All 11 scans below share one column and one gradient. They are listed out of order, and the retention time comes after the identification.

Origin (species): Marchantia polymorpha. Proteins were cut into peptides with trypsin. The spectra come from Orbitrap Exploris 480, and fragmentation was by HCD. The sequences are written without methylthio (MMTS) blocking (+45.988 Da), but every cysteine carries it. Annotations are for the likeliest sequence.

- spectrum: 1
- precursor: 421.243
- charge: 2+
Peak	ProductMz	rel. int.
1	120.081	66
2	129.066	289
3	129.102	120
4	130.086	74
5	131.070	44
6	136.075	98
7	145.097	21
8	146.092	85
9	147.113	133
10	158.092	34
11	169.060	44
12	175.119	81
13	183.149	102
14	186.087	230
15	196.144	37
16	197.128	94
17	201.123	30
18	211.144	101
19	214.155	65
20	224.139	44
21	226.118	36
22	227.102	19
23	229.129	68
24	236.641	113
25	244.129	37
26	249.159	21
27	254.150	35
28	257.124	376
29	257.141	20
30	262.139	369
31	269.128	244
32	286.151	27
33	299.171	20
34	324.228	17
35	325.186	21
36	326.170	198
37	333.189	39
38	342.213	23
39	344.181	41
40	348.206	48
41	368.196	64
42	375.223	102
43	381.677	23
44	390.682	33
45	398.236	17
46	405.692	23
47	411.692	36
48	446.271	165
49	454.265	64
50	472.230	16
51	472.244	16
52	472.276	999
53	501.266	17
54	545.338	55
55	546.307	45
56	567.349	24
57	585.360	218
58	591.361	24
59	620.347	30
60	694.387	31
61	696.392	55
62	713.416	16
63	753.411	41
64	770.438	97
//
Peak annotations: 129.066 = b2 | 129.102 = y1-H2O | 130.086 = y1-NH3 | 147.113 = y1 | 158.092 = int. GQ-CO | 183.149 = int. IP-CO | 186.087 = int. GQ | 211.144 = int. IP | 229.129 = a3 | 236.641 = y4^2+ | 244.129 = y2-H2O | 257.124 = b3 | 262.139 = y2 | 299.171 = int. GQI | 324.228 = int. IPL | 326.170 = int. PLD | 348.206 = y6-H2O^2+ | 375.223 = y3 | 454.265 = y4-H2O | 472.276 = y4 | 567.349 = y5-H2O | 585.360 = y5 | 696.392 = y6-NH3 | 713.416 = y6 | 753.411 = y7-NH3 | 770.438 = y7
Suggested sequence: AGQIPLDK
Conf.: very strong, 99%
tR = 37.3 min

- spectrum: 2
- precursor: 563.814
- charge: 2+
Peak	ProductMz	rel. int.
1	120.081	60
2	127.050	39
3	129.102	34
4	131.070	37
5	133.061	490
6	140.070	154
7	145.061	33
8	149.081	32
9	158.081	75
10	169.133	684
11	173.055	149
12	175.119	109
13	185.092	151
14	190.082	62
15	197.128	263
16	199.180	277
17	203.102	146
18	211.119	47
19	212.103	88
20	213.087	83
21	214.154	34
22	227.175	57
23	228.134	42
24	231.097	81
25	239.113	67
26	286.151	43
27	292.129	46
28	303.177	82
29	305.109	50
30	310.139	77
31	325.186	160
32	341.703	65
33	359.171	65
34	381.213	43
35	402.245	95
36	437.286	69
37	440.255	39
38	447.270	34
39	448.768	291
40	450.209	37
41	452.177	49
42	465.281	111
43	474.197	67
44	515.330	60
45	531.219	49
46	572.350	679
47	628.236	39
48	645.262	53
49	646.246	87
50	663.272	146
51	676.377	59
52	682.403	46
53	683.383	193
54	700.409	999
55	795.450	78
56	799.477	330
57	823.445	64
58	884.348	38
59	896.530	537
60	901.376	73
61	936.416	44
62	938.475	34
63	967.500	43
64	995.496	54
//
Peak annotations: 169.133 = int. PV-CO | 175.119 = y1 | 197.128 = int. PV | 203.102 = a2 | 213.087 = b2-H2O | 228.134 = int. VQ | 231.097 = b2 | 286.151 = y2-NH3 | 303.177 = y2 | 310.139 = b3-H2O | 325.186 = int. PVQ | 402.245 = y3 | 440.255 = y8-NH3^2+ | 448.768 = y8^2+ | 515.330 = y4 | 572.350 = y5 | 683.383 = y6-NH3 | 700.409 = y6 | 799.477 = y7 | 896.530 = y8
Suggested sequence: ETPVQGLVQR
Conf.: very strong, 99%
tR = 55.4 min

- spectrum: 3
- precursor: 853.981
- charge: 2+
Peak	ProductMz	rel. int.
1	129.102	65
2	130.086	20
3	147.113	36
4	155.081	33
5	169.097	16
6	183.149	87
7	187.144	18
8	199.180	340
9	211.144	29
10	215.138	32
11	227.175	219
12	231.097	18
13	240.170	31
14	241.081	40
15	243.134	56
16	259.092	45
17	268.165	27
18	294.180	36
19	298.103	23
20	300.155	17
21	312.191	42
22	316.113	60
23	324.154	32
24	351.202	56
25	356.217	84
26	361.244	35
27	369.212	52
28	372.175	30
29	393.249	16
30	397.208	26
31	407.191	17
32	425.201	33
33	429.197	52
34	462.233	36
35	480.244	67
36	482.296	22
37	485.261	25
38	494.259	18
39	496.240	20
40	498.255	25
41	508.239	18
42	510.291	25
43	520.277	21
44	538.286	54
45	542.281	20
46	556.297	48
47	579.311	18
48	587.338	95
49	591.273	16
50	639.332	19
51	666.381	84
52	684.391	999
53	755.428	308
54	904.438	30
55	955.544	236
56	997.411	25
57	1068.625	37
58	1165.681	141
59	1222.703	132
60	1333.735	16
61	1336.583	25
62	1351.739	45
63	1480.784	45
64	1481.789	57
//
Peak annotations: 129.102 = y1-H2O | 130.086 = y1-NH3 | 147.113 = y1 | 155.081 = int. GP | 169.097 = int. AP | 183.149 = int. PI-CO | 187.144 = int. IT-CO | 199.180 = a2 | 211.144 = int. PI | 215.138 = int. IT | 227.175 = b2 | 231.097 = int. ET | 241.081 = int. EE-H2O | 243.134 = int. IE | 259.092 = int. EE | 268.165 = int. GPI | 294.180 = int. PIT-H2O | 298.103 = int. EEG-H2O | 312.191 = int. PIT | 316.113 = int. EEG | 324.154 = int. PPE | 356.217 = b3 | 361.244 = y3 | 369.212 = int. GPIT | 372.175 = int. IEE | 397.208 = int. EGPI | 425.201 = int. PPET | 429.197 = int. IEEG | 482.296 = int. PITVA | 485.261 = b4 | 538.286 = int. PPETI | 542.281 = b5 | 587.338 = y5 | 639.332 = b6 | 666.381 = y6-H2O | 684.391 = y6 | 755.428 = y7 | 955.544 = y9 | 1068.625 = y10 | 1165.681 = y11 | 1222.703 = y12 | 1333.735 = y13-H2O | 1351.739 = y13 | 1480.784 = y14 | 1481.789 = y14 13C
Suggested sequence: IIEEGPITVAPPETIK
Conf.: very strong, 99%
tR = 82.3 min

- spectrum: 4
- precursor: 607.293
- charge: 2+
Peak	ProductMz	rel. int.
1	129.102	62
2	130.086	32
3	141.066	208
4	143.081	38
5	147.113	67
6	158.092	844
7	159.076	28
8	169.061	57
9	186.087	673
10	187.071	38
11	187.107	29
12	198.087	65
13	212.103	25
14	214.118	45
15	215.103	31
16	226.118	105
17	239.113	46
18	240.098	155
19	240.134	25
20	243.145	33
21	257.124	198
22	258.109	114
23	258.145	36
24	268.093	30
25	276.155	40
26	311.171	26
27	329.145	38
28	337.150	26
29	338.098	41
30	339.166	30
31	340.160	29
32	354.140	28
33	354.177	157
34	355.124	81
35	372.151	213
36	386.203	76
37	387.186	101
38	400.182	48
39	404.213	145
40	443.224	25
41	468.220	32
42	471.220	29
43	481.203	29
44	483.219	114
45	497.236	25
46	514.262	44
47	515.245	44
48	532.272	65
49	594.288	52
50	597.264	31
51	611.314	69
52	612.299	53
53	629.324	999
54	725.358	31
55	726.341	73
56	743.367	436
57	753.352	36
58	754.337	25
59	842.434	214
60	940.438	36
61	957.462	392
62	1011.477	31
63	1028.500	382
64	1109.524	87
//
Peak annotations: 129.102 = y1-H2O | 130.086 = y1-NH3 | 143.081 = int. AA | 147.113 = y1 | 158.092 = a2 | 159.076 = int. AD-CO | 169.061 = b2-NH3 | 186.087 = b2 | 187.071 = int. AD | 187.107 = int. DV-CO | 212.103 = int. NP | 214.118 = int. VN | 215.103 = int. DV | 226.118 = int. PQ | 239.113 = b3-H2O | 240.098 = b3-NH3 | 257.124 = b3 | 258.109 = int. QE | 258.145 = y2-H2O | 276.155 = y2 | 311.171 = int. VNP | 329.145 = int. DVN | 340.160 = int. NPQ | 354.140 = b4-H2O | 354.177 = int. PQQ | 355.124 = b4-NH3 | 372.151 = b4 | 386.203 = y3-H2O | 387.186 = y3-NH3 | 400.182 = int. ADVN | 404.213 = y3 | 443.224 = a5 | 468.220 = int. NPQQ | 471.220 = b5 | 483.219 = int. PQQE | 514.262 = y4-H2O | 515.245 = y4-NH3 | 532.272 = y4 | 611.314 = y5-H2O | 612.299 = y5-NH3 | 629.324 = y5 | 725.358 = y6-H2O | 726.341 = y6-NH3 | 743.367 = y6 | 842.434 = y7 | 940.438 = y8-NH3 | 957.462 = y8 | 1011.477 = y9-NH3 | 1028.500 = y9
Suggested sequence: NAADVNPQQEK
Conf.: very strong, 99%
tR = 23.0 min

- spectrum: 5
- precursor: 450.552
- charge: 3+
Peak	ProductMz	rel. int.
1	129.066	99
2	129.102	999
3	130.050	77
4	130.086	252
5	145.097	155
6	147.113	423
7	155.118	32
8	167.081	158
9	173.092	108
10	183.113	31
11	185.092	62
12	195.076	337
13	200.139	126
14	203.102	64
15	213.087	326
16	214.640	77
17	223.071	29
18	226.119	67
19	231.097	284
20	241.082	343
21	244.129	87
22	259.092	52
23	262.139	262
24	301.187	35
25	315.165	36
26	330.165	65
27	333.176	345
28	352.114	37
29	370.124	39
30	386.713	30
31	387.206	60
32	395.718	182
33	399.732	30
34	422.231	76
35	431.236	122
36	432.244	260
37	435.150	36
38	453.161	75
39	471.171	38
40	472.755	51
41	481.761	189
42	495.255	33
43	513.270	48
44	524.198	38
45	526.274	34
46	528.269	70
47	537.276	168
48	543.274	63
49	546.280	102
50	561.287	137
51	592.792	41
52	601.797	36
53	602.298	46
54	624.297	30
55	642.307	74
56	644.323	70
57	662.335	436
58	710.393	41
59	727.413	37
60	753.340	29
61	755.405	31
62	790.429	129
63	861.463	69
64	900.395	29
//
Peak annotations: 129.102 = y1-H2O | 130.086 = y1-NH3 | 145.097 = int. TA-CO | 147.113 = y1 | 173.092 = int. TA | 200.139 = int. AK | 231.097 = a2 | 241.082 = b2-H2O | 244.129 = y2-H2O | 259.092 = b2 | 262.139 = y2 | 301.187 = int. TAK | 315.165 = y3-H2O | 330.165 = int. TEV | 333.176 = y3 | 370.124 = b3-H2O | 386.713 = y7-H2O^2+ | 387.206 = y7-NH3^2+ | 395.718 = y7^2+ | 422.231 = y8-H2O^2+ | 431.236 = y8^2+ | 432.244 = y4 | 471.171 = b4-H2O | 472.755 = y9-H2O^2+ | 481.761 = y9^2+ | 537.276 = y10-H2O^2+ | 543.274 = y5-H2O | 546.280 = y10^2+ | 561.287 = y5 | 601.797 = y11-H2O^2+ | 602.298 = y11-H2O^2+ 13C | 644.323 = y6-H2O | 662.335 = y6 | 790.429 = y7 | 861.463 = y8 | 900.395 = b8-H2O
Suggested sequence: EEETAKTEVADK
Conf.: very strong, 99%
tR = 17.6 min

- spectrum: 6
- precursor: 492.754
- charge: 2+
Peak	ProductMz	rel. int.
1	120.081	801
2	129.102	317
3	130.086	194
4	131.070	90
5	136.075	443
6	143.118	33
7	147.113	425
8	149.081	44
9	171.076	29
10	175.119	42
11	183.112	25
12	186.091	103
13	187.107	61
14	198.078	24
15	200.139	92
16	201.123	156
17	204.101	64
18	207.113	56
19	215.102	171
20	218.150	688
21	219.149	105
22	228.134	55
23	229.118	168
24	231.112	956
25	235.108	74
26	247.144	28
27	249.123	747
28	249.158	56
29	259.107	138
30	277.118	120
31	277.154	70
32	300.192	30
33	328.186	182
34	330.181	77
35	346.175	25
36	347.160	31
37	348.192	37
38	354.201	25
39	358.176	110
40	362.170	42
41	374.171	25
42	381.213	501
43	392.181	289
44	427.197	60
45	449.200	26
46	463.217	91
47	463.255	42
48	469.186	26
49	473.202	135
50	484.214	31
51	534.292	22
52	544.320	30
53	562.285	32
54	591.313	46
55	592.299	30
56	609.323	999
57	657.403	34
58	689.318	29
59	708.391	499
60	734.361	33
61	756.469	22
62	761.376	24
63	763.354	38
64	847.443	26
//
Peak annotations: 120.081 = immonium F | 129.102 = y1-H2O | 130.086 = y1-NH3 | 136.075 = immonium Y | 147.113 = y1 | 187.107 = int. VD-CO | 200.139 = y2-H2O | 201.123 = y2-NH3 | 207.113 = int. YA-CO | 215.102 = int. VD | 218.150 = y2 | 219.149 = int. FV-CO | 229.118 = int. DL | 235.108 = int. YA | 247.144 = int. FV | 249.123 = a2 | 249.158 = int. LY-CO | 259.107 = b2-H2O | 277.118 = b2 | 277.154 = int. LY | 328.186 = int. VDL | 348.192 = a3 | 358.176 = b3-H2O | 362.170 = int. FVD | 381.213 = y3 | 392.181 = int. DLY | 463.217 = int. DLYA | 473.202 = b4-H2O | 591.313 = y5-H2O | 592.299 = y5-NH3 | 609.323 = y5 | 708.391 = y6
Suggested sequence: EFVDLYAK
Conf.: very strong, 99%
tR = 71.7 min

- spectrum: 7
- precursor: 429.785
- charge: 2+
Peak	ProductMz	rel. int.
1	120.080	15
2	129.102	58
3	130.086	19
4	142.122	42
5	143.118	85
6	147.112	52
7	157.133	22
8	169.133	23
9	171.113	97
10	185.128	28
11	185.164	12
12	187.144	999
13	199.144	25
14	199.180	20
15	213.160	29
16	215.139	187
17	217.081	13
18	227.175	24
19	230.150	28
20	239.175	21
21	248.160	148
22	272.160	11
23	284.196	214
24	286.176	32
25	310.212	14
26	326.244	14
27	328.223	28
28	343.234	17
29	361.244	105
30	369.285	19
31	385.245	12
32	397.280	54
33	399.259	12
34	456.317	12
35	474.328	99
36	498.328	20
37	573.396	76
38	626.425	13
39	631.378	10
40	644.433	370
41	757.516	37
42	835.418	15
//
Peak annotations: 129.102 = y1-H2O | 130.086 = y1-NH3 | 143.118 = int. AV-CO | 147.112 = y1 | 157.133 = int. LA-CO | 171.113 = int. AV | 185.128 = int. LA | 185.164 = int. VL-CO | 187.144 = a2 | 199.180 = int. LL-CO | 213.160 = int. VL | 215.139 = b2 | 227.175 = int. LL | 230.150 = y2-H2O | 248.160 = y2 | 284.196 = int. LAV | 286.176 = b3 | 310.212 = int. LLT-H2O | 326.244 = int. VLL | 328.223 = int. LLT | 343.234 = y3-H2O | 361.244 = y3 | 385.245 = b4 | 397.280 = int. LAVL | 456.317 = y4-H2O | 474.328 = y4 | 498.328 = b5 | 573.396 = y5 | 626.425 = y6-H2O | 644.433 = y6 | 757.516 = y7
Suggested sequence: TLAVLLTK
Conf.: very strong, 99%
tR = 69.4 min

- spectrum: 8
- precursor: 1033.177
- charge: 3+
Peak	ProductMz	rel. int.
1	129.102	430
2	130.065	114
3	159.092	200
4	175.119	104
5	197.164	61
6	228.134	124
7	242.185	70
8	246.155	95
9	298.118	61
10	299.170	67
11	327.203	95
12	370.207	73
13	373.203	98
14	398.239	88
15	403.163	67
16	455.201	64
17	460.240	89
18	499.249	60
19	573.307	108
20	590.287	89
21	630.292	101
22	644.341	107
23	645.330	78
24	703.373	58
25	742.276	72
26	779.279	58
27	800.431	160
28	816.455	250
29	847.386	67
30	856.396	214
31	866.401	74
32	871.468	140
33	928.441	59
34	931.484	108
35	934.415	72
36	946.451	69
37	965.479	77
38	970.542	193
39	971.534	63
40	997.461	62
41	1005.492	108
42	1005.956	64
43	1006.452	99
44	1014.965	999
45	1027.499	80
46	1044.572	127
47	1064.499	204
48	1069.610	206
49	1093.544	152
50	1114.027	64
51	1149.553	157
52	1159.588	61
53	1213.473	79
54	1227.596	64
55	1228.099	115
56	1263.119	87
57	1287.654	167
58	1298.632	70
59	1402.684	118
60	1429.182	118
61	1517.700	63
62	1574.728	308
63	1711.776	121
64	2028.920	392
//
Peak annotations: 175.119 = y1 | 228.134 = int. AGV | 242.185 = b2 | 246.155 = y2 | 299.170 = int. AAGV | 327.203 = int. GVAV | 403.163 = int. MEAA | 455.201 = int. PGYH | 573.307 = b5 | 590.287 = y5 | 644.341 = b6 | 703.373 = y6 | 800.431 = b8 | 816.455 = y7 | 847.386 = y15-H2O^2+ | 856.396 = y15^2+ | 871.468 = b9 | 931.484 = y8 | 970.542 = b10 | 1005.956 = y18-H2O^2+ | 1006.452 = y18-NH3^2+ | 1014.965 = y18^2+ | 1044.572 = y9 | 1064.499 = y19^2+ | 1069.610 = b11 | 1114.027 = y20^2+ | 1149.553 = y21^2+ | 1159.588 = y10 | 1227.596 = y23^2+ | 1228.099 = y23^2+ 13C | 1263.119 = y24^2+ | 1287.654 = y11 | 1298.632 = y25^2+ | 1402.684 = y12 | 1517.700 = y13 | 1574.728 = y14 | 1711.776 = y15 | 2028.920 = y18
Suggested sequence: KLMEAAGVAVVPGYHGDDQDIDLLQSEAR
Conf.: very strong, 99%
tR = 101.4 min

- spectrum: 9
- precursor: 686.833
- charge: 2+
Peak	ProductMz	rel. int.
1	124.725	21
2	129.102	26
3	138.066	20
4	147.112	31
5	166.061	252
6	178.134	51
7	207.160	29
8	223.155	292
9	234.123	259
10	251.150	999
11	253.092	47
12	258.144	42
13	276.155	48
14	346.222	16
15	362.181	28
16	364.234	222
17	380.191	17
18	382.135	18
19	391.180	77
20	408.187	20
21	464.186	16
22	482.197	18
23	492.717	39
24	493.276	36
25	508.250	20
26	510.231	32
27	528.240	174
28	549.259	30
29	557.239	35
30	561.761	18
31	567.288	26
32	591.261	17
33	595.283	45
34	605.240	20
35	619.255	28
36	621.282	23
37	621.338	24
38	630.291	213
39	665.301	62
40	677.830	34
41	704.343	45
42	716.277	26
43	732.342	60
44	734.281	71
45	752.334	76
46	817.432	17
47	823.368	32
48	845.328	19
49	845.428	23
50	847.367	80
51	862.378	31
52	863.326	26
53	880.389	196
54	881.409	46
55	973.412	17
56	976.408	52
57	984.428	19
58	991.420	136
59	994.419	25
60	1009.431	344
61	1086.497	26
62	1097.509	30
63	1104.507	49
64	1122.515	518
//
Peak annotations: 129.102 = y1-H2O | 147.112 = y1 | 223.155 = a2 | 251.150 = b2 | 253.092 = int. HD | 258.144 = y2-H2O | 276.155 = y2 | 346.222 = b3-H2O | 362.181 = int. HIE-H2O | 364.234 = b3 | 380.191 = int. HIE | 382.135 = int. HDE | 391.180 = y3 | 493.276 = b4 | 510.231 = y4-H2O | 528.240 = y4 | 549.259 = b10^2+ | 561.761 = y10^2+ | 621.282 = y11-H2O^2+ | 621.338 = b6 | 630.291 = y11^2+ | 665.301 = y5 | 677.830 = prec-H2O^2+ | 752.334 = y6 | 817.432 = a8 | 823.368 = y7 | 845.428 = b8 | 862.378 = y8-H2O | 880.389 = y8 | 991.420 = y9-H2O | 1009.431 = y9 | 1097.509 = b10 | 1104.507 = y10-H2O | 1122.515 = y10
Suggested sequence: LHIEGASHHDEK
Conf.: very strong, 99%
tR = 14.9 min

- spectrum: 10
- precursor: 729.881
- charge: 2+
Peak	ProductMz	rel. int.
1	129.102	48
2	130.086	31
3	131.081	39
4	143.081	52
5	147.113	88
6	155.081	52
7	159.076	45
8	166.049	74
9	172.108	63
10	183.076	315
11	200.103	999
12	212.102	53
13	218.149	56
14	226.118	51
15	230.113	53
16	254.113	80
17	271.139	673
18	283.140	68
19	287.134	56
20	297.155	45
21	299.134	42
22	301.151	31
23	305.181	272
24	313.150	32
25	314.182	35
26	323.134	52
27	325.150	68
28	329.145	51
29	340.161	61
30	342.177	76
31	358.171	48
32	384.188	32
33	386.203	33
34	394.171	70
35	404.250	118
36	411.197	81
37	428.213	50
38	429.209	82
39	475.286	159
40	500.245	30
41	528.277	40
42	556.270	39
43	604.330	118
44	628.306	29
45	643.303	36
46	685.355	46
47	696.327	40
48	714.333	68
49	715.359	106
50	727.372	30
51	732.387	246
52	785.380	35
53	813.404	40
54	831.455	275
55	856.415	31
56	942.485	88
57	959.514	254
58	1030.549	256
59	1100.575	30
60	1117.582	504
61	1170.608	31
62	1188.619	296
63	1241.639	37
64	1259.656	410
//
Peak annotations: 129.102 = y1-H2O | 130.086 = y1-NH3 | 131.081 = int. AS-CO | 143.081 = int. AA | 147.113 = y1 | 159.076 = int. AS | 172.108 = a2 | 183.076 = b2-NH3 | 200.103 = b2 | 212.102 = int. AAS-H2O | 218.149 = y2 | 230.113 = int. AAS | 254.113 = b3-NH3 | 271.139 = b3 | 287.134 = int. SAQ | 301.151 = int. AASA | 305.181 = y3 | 314.182 = a4 | 325.150 = b4-NH3 | 329.145 = int. QEA | 342.177 = b4 | 358.171 = int. QAAS | 386.203 = int. SAQV | 404.250 = y4 | 411.197 = b5-H2O | 428.213 = int. VQEA | 429.209 = b5 | 475.286 = y5 | 500.245 = b6 | 604.330 = y6 | 628.306 = b7 | 685.355 = y14-H2O^2+ | 715.359 = y7-NH3 | 727.372 = b8 | 732.387 = y7 | 831.455 = y8 | 942.485 = y9-NH3 | 959.514 = y9 | 1030.549 = y10 | 1117.582 = y11 | 1170.608 = y12-H2O | 1188.619 = y12 | 1241.639 = y13-H2O | 1259.656 = y13
Suggested sequence: AQAASAQVQEAVSAK
Conf.: very strong, 99%
tR = 44.6 min

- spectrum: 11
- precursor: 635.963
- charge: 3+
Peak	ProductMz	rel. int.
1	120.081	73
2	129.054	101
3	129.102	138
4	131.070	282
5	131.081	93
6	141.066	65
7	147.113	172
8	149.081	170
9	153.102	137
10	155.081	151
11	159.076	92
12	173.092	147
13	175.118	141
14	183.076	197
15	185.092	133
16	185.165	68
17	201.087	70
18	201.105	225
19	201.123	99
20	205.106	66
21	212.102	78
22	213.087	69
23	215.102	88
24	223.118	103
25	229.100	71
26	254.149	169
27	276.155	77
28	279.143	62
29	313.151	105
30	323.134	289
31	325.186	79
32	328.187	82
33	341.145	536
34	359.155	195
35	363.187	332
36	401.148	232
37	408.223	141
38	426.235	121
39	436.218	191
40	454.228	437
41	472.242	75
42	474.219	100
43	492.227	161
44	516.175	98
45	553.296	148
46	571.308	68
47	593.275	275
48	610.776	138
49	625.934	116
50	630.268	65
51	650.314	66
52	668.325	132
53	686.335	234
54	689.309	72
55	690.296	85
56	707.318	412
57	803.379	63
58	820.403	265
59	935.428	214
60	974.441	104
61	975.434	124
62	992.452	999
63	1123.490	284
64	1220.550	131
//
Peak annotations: 129.102 = y1-H2O | 131.081 = int. GT-CO | 141.066 = int. GT-H2O | 147.113 = y1 | 159.076 = int. GT | 173.092 = a2 | 183.076 = b2-H2O | 185.092 = int. DP-CO | 201.087 = b2 | 201.105 = int. PM-CO | 213.087 = int. DP | 215.102 = int. VD | 229.100 = int. PM | 276.155 = y2 | 328.187 = int. IVD | 341.145 = b4-H2O | 359.155 = b4 | 363.187 = y3 | 401.148 = int. DPMG | 454.228 = b5-H2O | 472.242 = b5 | 474.219 = y4-H2O | 492.227 = y4 | 553.296 = b6-H2O | 571.308 = b6 | 593.275 = y5 | 610.776 = y11^2+ | 668.325 = b7-H2O | 686.335 = b7 | 689.309 = y6-H2O | 690.296 = y6-NH3 | 707.318 = y6 | 803.379 = y7-NH3 | 820.403 = y7 | 935.428 = y8 | 974.441 = y9-H2O | 975.434 = y9-NH3 | 992.452 = y9 | 1123.490 = y10 | 1220.550 = y11
Suggested sequence: EAGTIVDPMGDLNTESEK
Conf.: very strong, 99%
tR = 82.3 min